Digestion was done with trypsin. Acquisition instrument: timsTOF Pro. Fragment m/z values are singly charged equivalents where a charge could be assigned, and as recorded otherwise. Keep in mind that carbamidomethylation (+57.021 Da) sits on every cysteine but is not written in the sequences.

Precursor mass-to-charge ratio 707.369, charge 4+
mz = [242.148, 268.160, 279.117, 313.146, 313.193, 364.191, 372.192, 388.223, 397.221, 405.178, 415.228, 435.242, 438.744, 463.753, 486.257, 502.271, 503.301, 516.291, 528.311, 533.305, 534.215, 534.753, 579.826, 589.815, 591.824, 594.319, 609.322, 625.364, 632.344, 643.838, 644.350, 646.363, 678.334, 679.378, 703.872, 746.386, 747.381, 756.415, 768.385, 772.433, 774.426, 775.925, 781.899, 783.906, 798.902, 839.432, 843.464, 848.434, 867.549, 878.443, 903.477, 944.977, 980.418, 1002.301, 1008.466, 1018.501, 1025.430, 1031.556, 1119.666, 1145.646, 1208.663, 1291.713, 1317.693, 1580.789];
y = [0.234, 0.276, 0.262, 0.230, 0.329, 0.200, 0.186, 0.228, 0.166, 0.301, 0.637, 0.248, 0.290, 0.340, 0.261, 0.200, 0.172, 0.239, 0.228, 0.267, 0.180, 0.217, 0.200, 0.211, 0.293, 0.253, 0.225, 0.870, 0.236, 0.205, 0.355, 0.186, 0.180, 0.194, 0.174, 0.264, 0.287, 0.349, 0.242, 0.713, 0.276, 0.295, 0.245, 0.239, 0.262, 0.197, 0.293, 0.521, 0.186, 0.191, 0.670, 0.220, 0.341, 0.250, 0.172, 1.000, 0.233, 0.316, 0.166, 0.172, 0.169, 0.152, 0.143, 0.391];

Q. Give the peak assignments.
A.
mz,ion
415.228,y4+
528.311,y5+
625.364,y6+
772.433,y7+
1018.501,y9+
1317.693,y12+
768.385,y14++
533.305,b4+
903.477,b7+
1031.556,b8+
1291.713,b10+
646.363,b10++
798.902,b13++
848.434,b14++
397.221,y4-H2O+
516.291,b4-NH3+
644.350,b5-H2O+
746.386,b12-H2O++
839.432,b14-H2O++
405.178,int(FEQ)
534.215,int(EFEQ)

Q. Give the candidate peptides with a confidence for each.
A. KKEFEQIQIFMSSVIDMFPIGPNK 99%

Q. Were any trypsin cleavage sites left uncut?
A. 2, on the C-terminal side of K1 and K2.

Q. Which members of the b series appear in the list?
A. b4, b7, b8, b10, b13 and b14.

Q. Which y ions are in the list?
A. y4, y5, y6, y7, y9, y12 and y14.

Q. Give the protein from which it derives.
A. Collagen alpha-5(VI) chain (Col6a5, A6H584), residues 487 to 510.